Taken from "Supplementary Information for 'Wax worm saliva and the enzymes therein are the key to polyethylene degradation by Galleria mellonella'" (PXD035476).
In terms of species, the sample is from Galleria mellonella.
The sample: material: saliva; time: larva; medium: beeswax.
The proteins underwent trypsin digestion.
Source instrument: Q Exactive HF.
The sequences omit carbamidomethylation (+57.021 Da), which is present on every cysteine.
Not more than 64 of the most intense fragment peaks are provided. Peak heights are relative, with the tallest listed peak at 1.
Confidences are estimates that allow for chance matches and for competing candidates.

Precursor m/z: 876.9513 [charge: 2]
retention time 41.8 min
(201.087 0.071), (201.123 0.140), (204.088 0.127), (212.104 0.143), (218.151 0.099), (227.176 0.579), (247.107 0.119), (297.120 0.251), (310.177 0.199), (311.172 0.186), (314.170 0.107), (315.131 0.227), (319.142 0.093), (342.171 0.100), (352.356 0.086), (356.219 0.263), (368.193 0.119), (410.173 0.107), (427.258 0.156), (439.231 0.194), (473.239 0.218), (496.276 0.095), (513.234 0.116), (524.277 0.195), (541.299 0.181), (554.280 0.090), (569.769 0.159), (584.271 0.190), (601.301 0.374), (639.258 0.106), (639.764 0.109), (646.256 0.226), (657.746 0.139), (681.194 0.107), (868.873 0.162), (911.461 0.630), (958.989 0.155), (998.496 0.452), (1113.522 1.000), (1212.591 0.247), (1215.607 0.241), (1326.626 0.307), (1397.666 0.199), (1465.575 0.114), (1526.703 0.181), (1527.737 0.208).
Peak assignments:
| m/z | ion |
|---|---|
| 201.087 | int EA |
| 212.104 | int PN |
| 227.176 | b2 |
| 297.120 | int EAN-18 |
| 310.177 | y2 |
| 311.172 | int PNV |
| 314.170 | int IEA |
| 315.131 | int EAN |
| 356.219 | b3 |
| 427.258 | b4 |
| 439.231 | int PNVQ |
| 473.239 | y3 |
| 524.277 | b5-17 |
| 541.299 | b5 |
| 584.271 | y4-17 |
| 601.301 | y4 |
| 911.461 | y7 |
| 998.496 | y8 |
| 1113.522 | y9 |
| 1212.591 | y10 |
| 1326.626 | y11 |
| 1397.666 | y12 |
| 1526.703 | y13 |
Sequence: LIEANVDSPNVQYYK
Certainty: fairly high
PTMs: none | Elemental formula: C79H121N19O26 | Precursor mass error: +8.6 ppm | Bonds covered: 10 of 14 | Observed mass: 1751.888 Da